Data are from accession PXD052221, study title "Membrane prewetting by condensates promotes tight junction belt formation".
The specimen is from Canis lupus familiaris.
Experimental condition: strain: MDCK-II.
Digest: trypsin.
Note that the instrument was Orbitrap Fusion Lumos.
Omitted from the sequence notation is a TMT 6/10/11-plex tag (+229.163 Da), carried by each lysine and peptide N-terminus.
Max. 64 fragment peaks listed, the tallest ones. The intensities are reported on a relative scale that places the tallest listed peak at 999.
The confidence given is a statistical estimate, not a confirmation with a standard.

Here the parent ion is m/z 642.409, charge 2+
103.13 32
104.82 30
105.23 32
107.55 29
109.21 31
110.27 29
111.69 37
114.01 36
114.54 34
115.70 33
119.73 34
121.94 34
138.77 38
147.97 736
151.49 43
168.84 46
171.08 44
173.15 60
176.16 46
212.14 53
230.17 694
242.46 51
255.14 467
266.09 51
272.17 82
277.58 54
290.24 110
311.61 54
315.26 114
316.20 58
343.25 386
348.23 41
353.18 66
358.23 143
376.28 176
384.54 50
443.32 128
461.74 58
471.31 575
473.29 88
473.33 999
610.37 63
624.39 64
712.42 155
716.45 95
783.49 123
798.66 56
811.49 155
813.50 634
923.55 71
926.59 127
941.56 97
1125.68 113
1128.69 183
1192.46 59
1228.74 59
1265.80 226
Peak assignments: 473.33 -> y(2), 230.17 -> intact tag, 813.50 -> y(6), 471.31 -> b(2), 343.25 -> b(1), 376.28 -> y(1), 811.49 -> b(6), 712.42 -> b(5), 443.32 -> a(2), 783.49 -> a(6), 315.26 -> a(1), 941.56 -> y(7), 716.45 -> y(5), 923.55 -> y(7)-H2O
Putative peptide: LQPGSVPK
Match probability: 99%
Modified residues: only the fixed ones; Molecular formula: C53[13C]8H104N12[15N]2O15; Monoisotopic mass: 1282.8015 Da; Share of listed intensity explained: 54%; Bonds covered: 6 of 7; From protein: Calponin (CNN2, A0A8C0YU06); Protein positions: 183-190; Protein's organism: Canis lupus; Measured neutral mass: 1282.803 Da; Residues whose order the peaks leave open: G4-S5